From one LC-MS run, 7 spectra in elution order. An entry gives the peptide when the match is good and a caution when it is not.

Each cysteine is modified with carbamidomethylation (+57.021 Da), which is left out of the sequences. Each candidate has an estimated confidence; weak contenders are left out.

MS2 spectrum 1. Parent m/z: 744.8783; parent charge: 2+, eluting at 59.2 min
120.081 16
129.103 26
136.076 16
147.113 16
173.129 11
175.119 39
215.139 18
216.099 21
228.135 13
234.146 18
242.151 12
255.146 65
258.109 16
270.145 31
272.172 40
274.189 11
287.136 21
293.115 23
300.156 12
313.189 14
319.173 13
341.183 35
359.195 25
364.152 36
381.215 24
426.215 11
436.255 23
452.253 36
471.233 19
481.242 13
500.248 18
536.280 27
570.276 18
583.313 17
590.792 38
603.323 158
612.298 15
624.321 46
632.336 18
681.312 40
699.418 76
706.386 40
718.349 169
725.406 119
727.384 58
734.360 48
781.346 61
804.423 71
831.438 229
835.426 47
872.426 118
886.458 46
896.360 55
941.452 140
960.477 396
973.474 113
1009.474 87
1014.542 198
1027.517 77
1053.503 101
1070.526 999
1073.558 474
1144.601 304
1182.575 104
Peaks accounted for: 175.119 [y1 +R]; 603.323 [y6]; 718.349 [y7 +D]; 831.438 [y8 +I]; 960.477 [y9 +E]; 1073.558 [y10 +L]; 1144.601 [y11 +A]; 216.099 [b3 +GAS]; 287.136 [internal-ASQ]; 313.189 [internal-QAL]
Proposed peptides:
1. GASQALEIDSGNVAR picked at isotope +1 (confidence 0.98)
Elemental formula: C60H102N20O24
Explained intensity: 35%
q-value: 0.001

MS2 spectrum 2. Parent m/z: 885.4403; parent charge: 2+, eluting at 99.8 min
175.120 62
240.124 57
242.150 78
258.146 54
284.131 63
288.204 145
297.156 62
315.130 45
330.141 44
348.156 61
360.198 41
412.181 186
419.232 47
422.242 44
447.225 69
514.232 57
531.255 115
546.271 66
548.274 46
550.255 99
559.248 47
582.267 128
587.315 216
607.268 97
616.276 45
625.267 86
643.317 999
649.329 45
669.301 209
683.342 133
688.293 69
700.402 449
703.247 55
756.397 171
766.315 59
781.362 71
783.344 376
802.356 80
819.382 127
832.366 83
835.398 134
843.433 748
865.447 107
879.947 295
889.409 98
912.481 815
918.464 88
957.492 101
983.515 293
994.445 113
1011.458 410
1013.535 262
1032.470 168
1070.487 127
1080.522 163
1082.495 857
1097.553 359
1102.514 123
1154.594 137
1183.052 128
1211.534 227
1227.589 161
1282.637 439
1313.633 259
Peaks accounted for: 175.120 [y1 +R]; 288.204 [y2 +L]; 587.315 [y5 +PSD]; 700.402 [y6 +L]; 912.481 [y8 +PD]; 983.515 [y9 +A]; 1097.553 [y10 +N]; 1313.633 [y12 +SE]; 242.150 [b2 +LQ]; 1080.522 [y10-NH3]; 315.130 [internal-ENA]; 412.181 [internal-ENAP]
Proposed peptides:
1. LQVDSENAPDLPSDLR picked at isotope +1 (confidence 0.98)
Elemental formula: C74H121N21O29
Explained intensity: 26%
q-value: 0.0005

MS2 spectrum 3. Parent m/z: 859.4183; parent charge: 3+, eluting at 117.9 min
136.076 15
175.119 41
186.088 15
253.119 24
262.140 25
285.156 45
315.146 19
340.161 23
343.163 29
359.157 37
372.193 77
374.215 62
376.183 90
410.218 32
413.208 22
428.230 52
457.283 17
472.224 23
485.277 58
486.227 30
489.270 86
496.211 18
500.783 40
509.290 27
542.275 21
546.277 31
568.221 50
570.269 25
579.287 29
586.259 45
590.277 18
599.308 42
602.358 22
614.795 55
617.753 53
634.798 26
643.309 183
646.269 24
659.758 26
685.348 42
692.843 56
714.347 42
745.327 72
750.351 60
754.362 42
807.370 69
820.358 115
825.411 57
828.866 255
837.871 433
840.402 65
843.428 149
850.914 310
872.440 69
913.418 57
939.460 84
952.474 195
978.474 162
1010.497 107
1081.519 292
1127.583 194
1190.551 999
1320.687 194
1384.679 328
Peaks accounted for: 253.119 [y2 +SF]; 546.277 [b4]; 754.362 [b6 +HA]; 825.411 [b7 +A]; 413.208 [b7²⁺]; 579.287 [b10²⁺ +FAN]; 614.795 [b11²⁺ +A]; 643.309 [b12²⁺ +G]; 1384.679 [b13 +V]; 692.843 [b13²⁺]; 570.269 [b10-H2O²⁺]; 634.798 [b12-NH3²⁺]; 1320.687 [b13-CH4SO]
Proposed peptides:
1. M(ox)RELHAAFANAGVPQNSSPSAAVSF picked at isotope +1 (confidence 0.75)
2. M(ox)RELHAAFANAGVPQN(deam)SSPSAAVSF (confidence 0.10)
Species: Toxoplasma gondii

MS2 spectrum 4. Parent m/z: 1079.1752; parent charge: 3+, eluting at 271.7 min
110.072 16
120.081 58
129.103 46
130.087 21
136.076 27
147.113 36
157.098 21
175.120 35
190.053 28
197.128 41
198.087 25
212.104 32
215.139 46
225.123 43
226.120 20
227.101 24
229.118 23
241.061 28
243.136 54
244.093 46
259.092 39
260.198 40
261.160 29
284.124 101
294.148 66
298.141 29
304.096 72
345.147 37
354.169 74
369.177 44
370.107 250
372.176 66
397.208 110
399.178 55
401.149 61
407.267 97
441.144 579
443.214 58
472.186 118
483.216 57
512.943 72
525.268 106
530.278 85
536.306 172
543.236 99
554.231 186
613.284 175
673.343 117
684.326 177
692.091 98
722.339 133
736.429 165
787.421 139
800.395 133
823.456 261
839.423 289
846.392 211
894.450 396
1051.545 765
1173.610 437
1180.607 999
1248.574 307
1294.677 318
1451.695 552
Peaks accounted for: 147.113 [y1 +K]; 260.198 [y2 +L]; 407.267 [y3 +F]; 536.306 [y4 +E]; 736.429 [y6 +TV]; 823.456 [y7 +S]; 1180.607 [y10 +EDL]; 243.136 [b2 +EL]; 372.176 [b3 +E]; 443.214 [b4 +A]; 839.423 [b8]; 129.103 [y1-H2O]; 130.087 [y1-NH3]; 225.123 [b2-H2O]; 354.169 [b3-H2O]; 215.139 [a2]; 284.124 [internal-PAD]; 298.141 [internal-EAP]; 369.177 [internal-EAPA]; 397.208 [internal-PADL]; 525.268 [internal-PADLQ]; 120.081 [immonium F]
Proposed peptides:
1. ELEAPADLQGSAEEDQEEIEDLSTVEFLK picked at isotope +1 (confidence 0.80)
2. ELEAPADLQ(deam)GSAEEDQEEIEDLSTVEFLK (confidence 0.05)
3. ELEAPADLQGSAEEDQ(deam)EEIEDLSTVEFLK (confidence 0.05)
Species: Toxoplasma gondii

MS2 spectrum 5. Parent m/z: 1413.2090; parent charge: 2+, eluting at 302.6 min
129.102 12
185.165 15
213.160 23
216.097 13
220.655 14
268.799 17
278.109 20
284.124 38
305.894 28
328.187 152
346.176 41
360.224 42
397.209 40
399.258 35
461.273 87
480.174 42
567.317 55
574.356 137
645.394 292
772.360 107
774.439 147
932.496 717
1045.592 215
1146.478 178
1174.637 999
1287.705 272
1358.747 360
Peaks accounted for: 360.224 [y3 +NVK]; 461.273 [y4 +T]; 574.356 [y5 +L]; 645.394 [y6 +A]; 774.439 [y7 +E]; 932.496 [y9 +SA]; 1045.592 [y10 +L]; 1174.637 [y11 +E]; 1287.705 [y12 +I]; 1358.747 [y13 +A]; 213.160 [b2 +IV]; 328.187 [b3 +D]; 129.102 [y1-H2O]; 185.165 [a2]; 216.097 [internal-TN]
Proposed peptides:
1. IVDVSYGGDNGFNQAIELSAEALTNVK picked at isotope +1 (confidence 0.75)
2. IVDVSYGGDN(deam)GFNQAIELSAEALTNVK (confidence 0.10)

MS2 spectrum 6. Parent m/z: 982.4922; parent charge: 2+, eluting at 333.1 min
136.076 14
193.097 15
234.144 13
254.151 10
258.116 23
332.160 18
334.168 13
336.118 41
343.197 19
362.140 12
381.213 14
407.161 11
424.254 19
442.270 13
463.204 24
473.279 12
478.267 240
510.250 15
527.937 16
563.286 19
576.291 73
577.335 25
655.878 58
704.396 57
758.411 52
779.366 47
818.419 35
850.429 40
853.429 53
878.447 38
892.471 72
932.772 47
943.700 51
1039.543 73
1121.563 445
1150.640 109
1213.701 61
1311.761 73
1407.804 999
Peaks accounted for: 234.144 [y2 +SK]; 381.213 [y3 +F]; 478.267 [y4 +P]; 577.335 [y5 +V]; 892.471 [y7 +WE]; 1039.543 [y8 +F]; 336.118 [b3 +GYD]; 407.161 [b4 +A]; 193.097 [a2]; 136.076 [immonium Y]
Proposed peptides:
1. GYDAAGYILFWEVPFSK picked at isotope +1 (confidence 0.99)
Elemental formula: C97H131N19O25
Explained intensity: 17%
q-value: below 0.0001

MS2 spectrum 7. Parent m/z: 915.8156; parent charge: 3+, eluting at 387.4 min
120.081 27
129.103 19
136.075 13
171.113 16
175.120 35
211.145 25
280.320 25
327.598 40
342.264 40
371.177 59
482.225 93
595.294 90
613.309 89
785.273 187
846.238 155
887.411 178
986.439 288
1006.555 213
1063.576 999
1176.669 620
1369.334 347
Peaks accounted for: 175.120 [y1 +R]; 1006.555 [y8]; 1063.576 [y9 +G]; 1176.669 [y10 +L]; 986.439 [b11]; 171.113 [internal-GL]; 371.177 [internal-PCL]; 136.075 [immonium Y]
Proposed peptides:
1. VSEGGDAEGLAPCLLVLGAEEILYLR picked at isotope +1 (confidence 0.60)

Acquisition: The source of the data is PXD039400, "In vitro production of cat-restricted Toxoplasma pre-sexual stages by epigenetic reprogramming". The study covers Homo sapiens and Toxoplasma gondii RH. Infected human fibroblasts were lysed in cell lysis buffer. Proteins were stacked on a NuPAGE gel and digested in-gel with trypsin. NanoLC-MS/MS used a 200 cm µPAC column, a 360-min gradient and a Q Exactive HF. Sample details: strain: RH AP2XII-1 mAID / AP2XI-2 mAID; material: infected human foreskin fibroblast cells; genotype: AP2XII-1 and AP2XI-2 conditional double knockdown (auxin-inducible degron); treatment: indole-3-acetic acid (AP2 depletion); time: 48 h; medium: DMEM with 10% fetal bovine serum. Enzyme used for proteolysis: trypsin. The peptides were measured on Q Exactive HF.